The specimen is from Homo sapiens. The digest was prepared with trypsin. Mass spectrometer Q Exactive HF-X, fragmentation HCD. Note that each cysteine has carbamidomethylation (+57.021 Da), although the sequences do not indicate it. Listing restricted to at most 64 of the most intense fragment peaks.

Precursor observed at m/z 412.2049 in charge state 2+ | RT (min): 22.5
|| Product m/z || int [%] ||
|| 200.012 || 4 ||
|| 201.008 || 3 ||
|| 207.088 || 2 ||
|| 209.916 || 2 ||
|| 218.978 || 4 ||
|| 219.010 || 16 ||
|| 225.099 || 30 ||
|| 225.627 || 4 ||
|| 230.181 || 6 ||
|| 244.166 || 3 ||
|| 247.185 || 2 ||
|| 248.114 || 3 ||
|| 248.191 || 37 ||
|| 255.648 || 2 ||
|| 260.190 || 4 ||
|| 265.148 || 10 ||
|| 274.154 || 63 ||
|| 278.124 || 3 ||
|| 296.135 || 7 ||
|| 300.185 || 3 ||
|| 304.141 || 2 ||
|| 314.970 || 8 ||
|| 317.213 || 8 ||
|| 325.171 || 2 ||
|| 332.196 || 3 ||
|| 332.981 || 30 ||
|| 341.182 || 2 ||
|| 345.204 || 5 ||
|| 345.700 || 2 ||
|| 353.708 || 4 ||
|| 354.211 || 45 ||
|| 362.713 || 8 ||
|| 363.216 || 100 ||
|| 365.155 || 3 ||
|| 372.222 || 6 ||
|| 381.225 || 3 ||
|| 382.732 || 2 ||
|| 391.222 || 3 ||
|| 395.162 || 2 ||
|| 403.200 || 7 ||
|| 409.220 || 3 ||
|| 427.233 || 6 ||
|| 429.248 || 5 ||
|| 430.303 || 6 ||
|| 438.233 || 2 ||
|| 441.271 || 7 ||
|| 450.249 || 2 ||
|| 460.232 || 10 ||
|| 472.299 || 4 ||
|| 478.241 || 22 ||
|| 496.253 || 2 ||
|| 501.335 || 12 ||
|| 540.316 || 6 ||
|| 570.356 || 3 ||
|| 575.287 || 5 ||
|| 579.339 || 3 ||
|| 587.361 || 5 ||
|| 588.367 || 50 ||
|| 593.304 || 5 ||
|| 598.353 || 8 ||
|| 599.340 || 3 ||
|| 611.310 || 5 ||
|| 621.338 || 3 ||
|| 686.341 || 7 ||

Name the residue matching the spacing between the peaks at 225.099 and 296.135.
The spacing comes out at 71.036. That corresponds to alanine (A), residue mass 71.037.

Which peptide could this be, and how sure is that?
HSAIS[Phospho]PK[Label:2H(4)] (almost certain, 99%)

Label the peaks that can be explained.
- y2, 248.19
- y6, 686.34
- b2, 225.10
- b3, 296.14
- b4, 409.22
- y2-18, 230.18
- y3-98, 317.21
- y5-98, 501.34
- y6-98, 588.37
- b2-18, 207.09
- b3-18, 278.12
- b5-98, 478.24
- b6-98, 575.29
- a4, 381.23
- p-98^2, 363.22
- p-18^2, 403.20

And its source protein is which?
Zinc finger CCCH domain-containing protein 8 (ZC3H8, Q8N5P1), residues 55 to 61.

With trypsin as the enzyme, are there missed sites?
It has none.

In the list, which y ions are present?
y2 and y6.